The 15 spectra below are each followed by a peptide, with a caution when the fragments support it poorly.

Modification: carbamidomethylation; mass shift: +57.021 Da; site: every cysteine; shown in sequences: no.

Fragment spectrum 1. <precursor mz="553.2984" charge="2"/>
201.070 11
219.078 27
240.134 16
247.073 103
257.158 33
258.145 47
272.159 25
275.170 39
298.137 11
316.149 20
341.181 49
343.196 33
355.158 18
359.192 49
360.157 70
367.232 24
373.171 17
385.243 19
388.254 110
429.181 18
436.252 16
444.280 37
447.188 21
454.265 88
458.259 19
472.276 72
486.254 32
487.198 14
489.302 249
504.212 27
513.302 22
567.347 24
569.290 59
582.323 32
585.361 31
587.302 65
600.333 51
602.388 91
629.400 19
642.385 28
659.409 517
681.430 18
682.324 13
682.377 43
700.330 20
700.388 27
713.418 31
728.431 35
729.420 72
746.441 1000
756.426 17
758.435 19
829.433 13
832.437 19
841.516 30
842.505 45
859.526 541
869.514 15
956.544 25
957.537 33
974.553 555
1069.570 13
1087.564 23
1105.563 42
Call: MDLSGITLQK [0.99]
Theoretical neutral mass: 1104.5849 Da
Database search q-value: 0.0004
Organism: Mus musculus
Neutral mass: 1104.582 Da
Residues the ladder does not order: Q9-K10
Annotation:
* 275.17 = y2
* 388.25 = y3
* 489.30 = y4
* 602.39 = y5
* 659.41 = y6
* 746.44 = y7
* 859.53 = y8
* 974.55 = y9
* 247.07 = b2
* 360.16 = b3
* 447.19 = b4
* 504.21 = b5
* 257.16 = y2-H2O
* 258.15 = y2-NH3
* 472.28 = y4-NH3
* 585.36 = y5-NH3
* 642.39 = y6-NH3
* 728.43 = y7-H2O
* 729.42 = y7-NH3
* 841.52 = y8-H2O
* 842.51 = y8-NH3
* 956.54 = y9-H2O
* 957.54 = y9-NH3
* 429.18 = b4-H2O
* 700.33 = b7-H2O
* 219.08 = a2
* 272.16 = int GIT
* 298.14 = int DLS-H2O
* 316.15 = int DLS
* 343.20 = int TLQ
* 359.19 = int SGIT
* 373.17 = int DLSG
* 385.24 = int GITL

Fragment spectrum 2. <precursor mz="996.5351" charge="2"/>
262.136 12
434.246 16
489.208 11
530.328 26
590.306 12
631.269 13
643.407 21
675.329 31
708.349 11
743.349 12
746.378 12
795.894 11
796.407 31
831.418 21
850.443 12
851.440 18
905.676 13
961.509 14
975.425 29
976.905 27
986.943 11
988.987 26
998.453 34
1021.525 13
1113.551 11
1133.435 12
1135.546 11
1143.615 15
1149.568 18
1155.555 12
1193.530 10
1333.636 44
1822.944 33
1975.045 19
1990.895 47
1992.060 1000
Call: AVGPHQFLGNQEAIQAAIK [0.90]
Theoretical neutral mass: 1991.0589 Da
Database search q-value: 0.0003
Organism: Mus musculus
Neutral mass: 1991.056 Da
Residues the ladder does not order: A1-Q6, F7-L8, G9-N10, E12-A13, A17-K19
Annotation:
* 530.33 = y5
* 643.41 = y6
* 590.31 = b6
* 850.44 = b8
* 1021.53 = b10
* 1149.57 = b11
* 675.33 = b13++
* 795.89 = b15++
* 831.42 = b16++
* 1992.06 = precursor

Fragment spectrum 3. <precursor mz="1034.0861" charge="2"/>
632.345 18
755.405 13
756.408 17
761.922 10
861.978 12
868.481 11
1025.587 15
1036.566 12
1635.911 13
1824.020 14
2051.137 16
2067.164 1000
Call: LRGEALDLLHGSLFLSTPK [0.90]
Theoretical neutral mass: 2066.1524 Da
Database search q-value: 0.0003
Organism: Mus musculus
Neutral mass: 2066.158 Da
Residues the ladder does not order: L1-D7, L9-F14, P18-K19
Annotation:
* 755.41 = b7
* 868.48 = b8
* 761.92 = b14++
* 1635.91 = b15
* 861.98 = b16++
* 1824.02 = b17
* 1025.59 = precursor-NH3++
* 2067.16 = precursor

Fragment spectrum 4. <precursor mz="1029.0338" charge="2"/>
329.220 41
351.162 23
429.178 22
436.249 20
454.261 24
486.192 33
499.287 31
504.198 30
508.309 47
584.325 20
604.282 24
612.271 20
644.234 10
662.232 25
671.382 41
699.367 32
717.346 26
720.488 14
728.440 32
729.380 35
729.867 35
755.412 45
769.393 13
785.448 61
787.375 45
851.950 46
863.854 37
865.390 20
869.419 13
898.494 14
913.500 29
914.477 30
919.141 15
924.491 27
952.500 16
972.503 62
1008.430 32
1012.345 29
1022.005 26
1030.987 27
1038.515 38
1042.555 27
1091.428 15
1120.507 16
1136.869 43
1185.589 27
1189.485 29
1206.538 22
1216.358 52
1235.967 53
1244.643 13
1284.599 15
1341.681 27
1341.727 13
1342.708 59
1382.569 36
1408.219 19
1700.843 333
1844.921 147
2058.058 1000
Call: IVGSPFDPTTEQGPQIDKK [0.99]
Theoretical neutral mass: 2056.0477 Da
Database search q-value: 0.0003
Organism: Mus musculus
Neutral mass: 2056.053 Da
Residues the ladder does not order: G3-S4, F6-D7, P14-K19
Annotation:
* 728.44 = y6
* 785.45 = y7
* 913.50 = y8
* 1042.56 = y9
* 1244.64 = y11
* 1341.68 = y12
* 1700.84 = y15
* 1844.92 = y17
* 972.50 = y18++
* 454.26 = b5
* 914.48 = b9
* 436.25 = b5-H2O

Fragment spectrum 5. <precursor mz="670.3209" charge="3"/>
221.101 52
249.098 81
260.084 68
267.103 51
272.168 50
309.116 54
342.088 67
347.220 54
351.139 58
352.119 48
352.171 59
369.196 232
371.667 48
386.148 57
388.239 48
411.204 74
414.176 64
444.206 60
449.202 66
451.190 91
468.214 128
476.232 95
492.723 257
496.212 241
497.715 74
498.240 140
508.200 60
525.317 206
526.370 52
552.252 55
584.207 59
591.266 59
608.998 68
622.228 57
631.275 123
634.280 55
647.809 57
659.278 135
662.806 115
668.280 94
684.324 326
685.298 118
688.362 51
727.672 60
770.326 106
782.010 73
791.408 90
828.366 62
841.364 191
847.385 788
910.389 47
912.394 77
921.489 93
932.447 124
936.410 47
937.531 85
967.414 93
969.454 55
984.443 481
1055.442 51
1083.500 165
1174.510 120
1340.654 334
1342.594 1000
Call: LMDHICAACGQVQHLQK [0.90]
Theoretical neutral mass: 2007.9441 Da
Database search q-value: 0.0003
Organism: Mus musculus
Neutral mass: 2007.941 Da
Residues the ladder does not order: L1-C6, G10-Q13, H14-K17
Annotation:
* 525.32 = y4
* 937.53 = y8
* 770.33 = b6
* 841.36 = b7
* 912.39 = b8

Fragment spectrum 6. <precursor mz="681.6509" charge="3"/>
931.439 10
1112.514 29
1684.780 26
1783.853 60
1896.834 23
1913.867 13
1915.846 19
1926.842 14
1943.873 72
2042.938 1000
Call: VCVSAERENRYDCLGSK [0.90]
Theoretical neutral mass: 2041.9310 Da
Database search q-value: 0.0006
Organism: Mus musculus
Neutral mass: 2041.931 Da
Residues the ladder does not order: S4-E8, N9-S16
Annotation:
* 1112.51 = y9
* 1684.78 = y14
* 1783.85 = y15
* 1943.87 = y16
* 931.44 = b8
* 1896.83 = b16
* 1926.84 = y16-NH3
* 2042.94 = precursor

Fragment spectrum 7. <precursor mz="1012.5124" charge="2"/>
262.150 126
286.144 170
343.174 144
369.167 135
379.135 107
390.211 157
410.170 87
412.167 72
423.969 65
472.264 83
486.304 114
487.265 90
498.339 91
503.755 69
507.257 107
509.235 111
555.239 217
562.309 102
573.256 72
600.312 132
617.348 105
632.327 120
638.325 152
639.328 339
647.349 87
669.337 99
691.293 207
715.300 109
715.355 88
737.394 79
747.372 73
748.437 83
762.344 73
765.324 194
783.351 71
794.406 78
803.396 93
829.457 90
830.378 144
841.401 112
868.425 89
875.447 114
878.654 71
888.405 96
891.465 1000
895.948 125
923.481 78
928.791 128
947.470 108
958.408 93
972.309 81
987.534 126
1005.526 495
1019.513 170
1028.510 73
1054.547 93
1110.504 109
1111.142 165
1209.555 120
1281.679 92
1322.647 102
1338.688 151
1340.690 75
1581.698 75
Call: DGLTGELGYLNPGVFTQSR [0.99]
Theoretical neutral mass: 2023.0011 Da
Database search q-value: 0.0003
Organism: Mus musculus
Neutral mass: 2023.010 Da
Residues the ladder does not order: D1-L3, T4-E6, Y9-L10, F15-T16, S18-R19
Annotation:
* 262.15 = y2
* 390.21 = y3
* 638.33 = y5
* 737.39 = y6
* 794.41 = y7
* 891.47 = y8
* 1005.53 = y9
* 1281.68 = y11
* 1338.69 = y12
* 286.14 = b3
* 573.26 = b6
* 1019.51 = b10
* 632.33 = y11-H2O++
* 555.24 = b6-H2O
* 888.41 = b9-H2O

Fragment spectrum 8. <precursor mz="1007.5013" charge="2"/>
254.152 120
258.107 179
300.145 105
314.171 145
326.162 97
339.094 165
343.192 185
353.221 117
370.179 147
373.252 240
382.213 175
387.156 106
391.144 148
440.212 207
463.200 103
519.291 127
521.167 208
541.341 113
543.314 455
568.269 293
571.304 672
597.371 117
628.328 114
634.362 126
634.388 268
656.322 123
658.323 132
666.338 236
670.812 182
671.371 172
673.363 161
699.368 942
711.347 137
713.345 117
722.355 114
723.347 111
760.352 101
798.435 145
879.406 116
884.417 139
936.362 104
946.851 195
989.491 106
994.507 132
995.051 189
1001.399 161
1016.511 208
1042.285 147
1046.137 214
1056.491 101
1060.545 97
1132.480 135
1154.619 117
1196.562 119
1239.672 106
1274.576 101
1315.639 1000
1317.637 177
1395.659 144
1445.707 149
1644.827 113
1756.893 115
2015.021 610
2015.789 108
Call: AEGLSLQPYEEYFNVVR [0.90]
Theoretical neutral mass: 2012.9844 Da
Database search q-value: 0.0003
Organism: Mus musculus
Neutral mass: 2012.988 Da
Residues the ladder does not order: A1-G3, L4-L6, P8-Y12, F13-N14, V15-R17
Annotation:
* 373.25 = y3
* 634.36 = y5
* 1315.64 = y10
* 658.32 = y10++
* 722.36 = y11++
* 1756.89 = y14
* 258.11 = b3
* 571.30 = b6
* 699.37 = b7
* 713.35 = y11-H2O++
* 440.21 = b5-H2O
* 543.31 = a6
* 671.37 = a7

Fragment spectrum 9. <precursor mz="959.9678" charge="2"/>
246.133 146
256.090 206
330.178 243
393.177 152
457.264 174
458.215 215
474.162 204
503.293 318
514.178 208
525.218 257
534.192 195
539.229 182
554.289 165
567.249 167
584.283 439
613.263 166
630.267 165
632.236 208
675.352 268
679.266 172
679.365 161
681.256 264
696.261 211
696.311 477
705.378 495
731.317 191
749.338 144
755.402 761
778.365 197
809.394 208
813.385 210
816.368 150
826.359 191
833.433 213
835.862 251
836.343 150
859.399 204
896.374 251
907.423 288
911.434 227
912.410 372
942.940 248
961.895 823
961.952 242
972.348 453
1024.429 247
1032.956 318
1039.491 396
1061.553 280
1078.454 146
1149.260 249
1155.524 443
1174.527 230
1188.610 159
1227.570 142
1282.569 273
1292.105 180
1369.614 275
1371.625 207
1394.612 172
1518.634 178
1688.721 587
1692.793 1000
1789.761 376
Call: NITGTDEQVQQAMQSLR [0.90]
Theoretical neutral mass: 1917.9214 Da
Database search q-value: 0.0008
Organism: Mus musculus
Neutral mass: 1917.921 Da
Residues the ladder does not order: N1-E7, Q8-Q10, A12-M13, Q14-R17
Annotation:
* 503.29 = y4
* 705.38 = y6
* 833.43 = y7
* 1188.61 = y10
* 731.32 = b7

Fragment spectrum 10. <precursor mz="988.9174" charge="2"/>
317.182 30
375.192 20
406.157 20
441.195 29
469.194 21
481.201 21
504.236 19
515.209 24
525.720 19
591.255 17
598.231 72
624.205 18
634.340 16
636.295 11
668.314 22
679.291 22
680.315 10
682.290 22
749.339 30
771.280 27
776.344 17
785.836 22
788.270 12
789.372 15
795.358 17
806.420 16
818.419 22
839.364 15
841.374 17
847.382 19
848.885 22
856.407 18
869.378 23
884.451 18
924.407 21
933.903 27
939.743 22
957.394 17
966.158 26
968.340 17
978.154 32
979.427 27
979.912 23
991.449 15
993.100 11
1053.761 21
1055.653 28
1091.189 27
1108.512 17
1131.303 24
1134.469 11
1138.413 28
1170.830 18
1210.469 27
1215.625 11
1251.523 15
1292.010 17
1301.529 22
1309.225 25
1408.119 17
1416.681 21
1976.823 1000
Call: [Gln->pyro-Glu]-QEEVEQICHYSSEAER [0.90]
Theoretical neutral mass: 1975.8218 Da
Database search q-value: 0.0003
Organism: Mus musculus
Neutral mass: 1975.820 Da
Residues the ladder does not order: Q1-V4, C8-H9, Y10-S12, A14-R16
Annotation:
* 375.19 = y3
* 504.24 = y4
* 841.37 = y7
* 1251.52 = y10
* 469.19 = b4
* 598.23 = b5
* 839.36 = b7
* 481.20 = y8-NH3++
* 795.36 = y13-H2O++
* 924.41 = y15-H2O++
* 441.20 = a4
* 979.91 = precursor-H2O++

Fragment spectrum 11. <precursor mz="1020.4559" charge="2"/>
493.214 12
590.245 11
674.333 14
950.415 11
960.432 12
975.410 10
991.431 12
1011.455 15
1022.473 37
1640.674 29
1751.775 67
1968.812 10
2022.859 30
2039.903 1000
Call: CKPGYWGLSASNPEGCTR [0.60]; else another sequence or form [0.40]
Neutral mass: 2038.897 Da
Annotation:
* 493.21 = y4
* 991.43 = y9
* 1751.78 = y16
* 1011.46 = precursor-H2O++
* 2039.90 = precursor

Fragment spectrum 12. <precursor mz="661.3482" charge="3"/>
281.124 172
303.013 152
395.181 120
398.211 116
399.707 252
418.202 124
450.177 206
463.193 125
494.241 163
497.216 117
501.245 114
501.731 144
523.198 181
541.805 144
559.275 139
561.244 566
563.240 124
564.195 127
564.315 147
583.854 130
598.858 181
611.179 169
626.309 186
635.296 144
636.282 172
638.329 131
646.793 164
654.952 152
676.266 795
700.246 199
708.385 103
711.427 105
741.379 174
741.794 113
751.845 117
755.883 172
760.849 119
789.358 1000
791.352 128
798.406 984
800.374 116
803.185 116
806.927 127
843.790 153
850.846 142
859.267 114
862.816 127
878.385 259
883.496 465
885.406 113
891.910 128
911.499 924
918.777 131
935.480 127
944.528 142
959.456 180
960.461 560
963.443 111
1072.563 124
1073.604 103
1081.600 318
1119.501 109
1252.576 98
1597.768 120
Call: RRTSMPLLNDPQSVPDR [0.60]; else another sequence or form [0.40]
Neutral mass: 1981.023 Da
Annotation:
* 798.41 = y7
* 399.71 = y7++
* 741.38 = y13++

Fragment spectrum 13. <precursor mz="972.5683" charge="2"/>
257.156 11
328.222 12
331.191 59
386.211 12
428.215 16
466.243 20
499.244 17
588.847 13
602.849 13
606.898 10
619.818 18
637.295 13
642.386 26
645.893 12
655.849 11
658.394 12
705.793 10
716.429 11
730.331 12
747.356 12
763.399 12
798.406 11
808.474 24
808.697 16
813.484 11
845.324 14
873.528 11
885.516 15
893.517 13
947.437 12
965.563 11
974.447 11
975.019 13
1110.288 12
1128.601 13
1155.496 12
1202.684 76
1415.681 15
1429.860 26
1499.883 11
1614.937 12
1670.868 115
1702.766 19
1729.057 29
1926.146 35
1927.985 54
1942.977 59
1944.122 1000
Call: SELPIRPVAPAALLANPSK [0.90]
Theoretical neutral mass: 1943.1204 Da
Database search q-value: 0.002
Organism: Mus musculus
Neutral mass: 1943.122 Da
Residues the ladder does not order: S1-L3, P4-A11, L14-A15, N16-K19
Annotation:
* 813.48 = y8
* 1614.94 = y16
* 1202.68 = b12
* 658.39 = b13++
* 1499.88 = b15
* 428.22 = y4-NH3
* 499.24 = y5-NH3
* 1944.12 = precursor

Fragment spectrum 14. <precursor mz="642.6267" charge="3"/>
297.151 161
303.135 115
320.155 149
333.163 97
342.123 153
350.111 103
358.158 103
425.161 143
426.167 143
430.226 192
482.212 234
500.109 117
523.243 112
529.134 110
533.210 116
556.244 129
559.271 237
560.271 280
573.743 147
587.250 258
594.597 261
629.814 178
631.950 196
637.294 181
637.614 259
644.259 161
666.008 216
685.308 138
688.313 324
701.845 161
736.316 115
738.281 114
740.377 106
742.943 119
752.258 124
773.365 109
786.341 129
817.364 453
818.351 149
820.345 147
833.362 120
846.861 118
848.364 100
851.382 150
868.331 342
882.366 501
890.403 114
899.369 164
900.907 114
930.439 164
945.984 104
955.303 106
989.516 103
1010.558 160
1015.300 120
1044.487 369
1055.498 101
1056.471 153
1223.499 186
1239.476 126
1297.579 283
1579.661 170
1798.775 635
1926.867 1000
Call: KPMSWHDNLEEPEDAK [0.90]
Theoretical neutral mass: 1924.8625 Da
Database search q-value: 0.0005
Organism: Mus musculus
Neutral mass: 1924.858 Da
Residues the ladder does not order: K1-D7, P12-A15
Annotation:
* 559.27 = y5
* 688.31 = y6
* 817.36 = y7
* 930.44 = y8
* 1044.49 = y9
* 890.40 = b15++

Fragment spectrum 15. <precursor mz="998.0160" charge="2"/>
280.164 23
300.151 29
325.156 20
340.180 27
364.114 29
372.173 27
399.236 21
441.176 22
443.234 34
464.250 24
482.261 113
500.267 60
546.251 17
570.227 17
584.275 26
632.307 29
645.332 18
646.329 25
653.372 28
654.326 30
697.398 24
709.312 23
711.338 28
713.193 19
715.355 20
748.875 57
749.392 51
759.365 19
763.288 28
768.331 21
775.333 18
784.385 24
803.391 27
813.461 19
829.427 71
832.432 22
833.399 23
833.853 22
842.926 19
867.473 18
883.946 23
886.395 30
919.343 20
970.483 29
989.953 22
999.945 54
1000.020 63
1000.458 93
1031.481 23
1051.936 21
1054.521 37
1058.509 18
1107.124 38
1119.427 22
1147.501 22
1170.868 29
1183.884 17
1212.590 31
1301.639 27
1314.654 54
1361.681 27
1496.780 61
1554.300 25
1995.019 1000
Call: TPISTPVSGTPQPSPMIER [0.90]
Theoretical neutral mass: 1994.0143 Da
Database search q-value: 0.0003
Organism: Mus musculus
Neutral mass: 1994.017 Da
Residues the ladder does not order: T1-T5, P6-S8, G9-T10, P11-S14, P15-R19
Annotation:
* 645.33 = y5
* 1054.52 = y9
* 1212.59 = y11
* 500.27 = b5
* 399.24 = y3-H2O
* 833.40 = y16-H2O++
* 482.26 = b5-H2O

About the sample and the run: The material is from Mus musculus. Protease used: trypsin. Analysis was carried out on timsTOF Pro. Processing: isotope clusters collapsed and converted to charge 1; other peaks left as measured.